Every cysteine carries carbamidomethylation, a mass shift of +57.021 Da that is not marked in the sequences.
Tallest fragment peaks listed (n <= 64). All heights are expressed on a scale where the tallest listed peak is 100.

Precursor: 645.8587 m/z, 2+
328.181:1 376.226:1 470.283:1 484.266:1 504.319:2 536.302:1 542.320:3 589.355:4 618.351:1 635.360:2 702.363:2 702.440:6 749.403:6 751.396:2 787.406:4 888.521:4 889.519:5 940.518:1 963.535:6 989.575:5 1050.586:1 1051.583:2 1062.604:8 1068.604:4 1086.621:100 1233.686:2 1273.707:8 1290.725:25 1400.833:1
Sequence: GFPTWLK[+86.0368]LDK
Reliability: likely, 80%
Alternative assignments: GFPTWLKLDK[+86.0368] (long shot, 5%)
Taxon: Mus musculus; Observed mass: 1289.703 Da
Annotation (first sequence): 589.355 y4; 702.363 b6; 702.440 y5; 888.521 y6; 989.575 y7; 1068.604 y8-18; 1086.621 y8; 1233.686 y9

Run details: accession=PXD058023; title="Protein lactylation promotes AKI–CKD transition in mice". Species of origin: Mus musculus. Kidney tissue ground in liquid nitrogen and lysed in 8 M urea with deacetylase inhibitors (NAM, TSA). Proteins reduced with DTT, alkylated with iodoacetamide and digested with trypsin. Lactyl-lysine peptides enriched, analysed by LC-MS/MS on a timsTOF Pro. Sample details: material: kidney. Protease for the digest: trypsin. These spectra were measured on timsTOF Pro. Charge deconvolution was applied to those fragments whose charge was readable.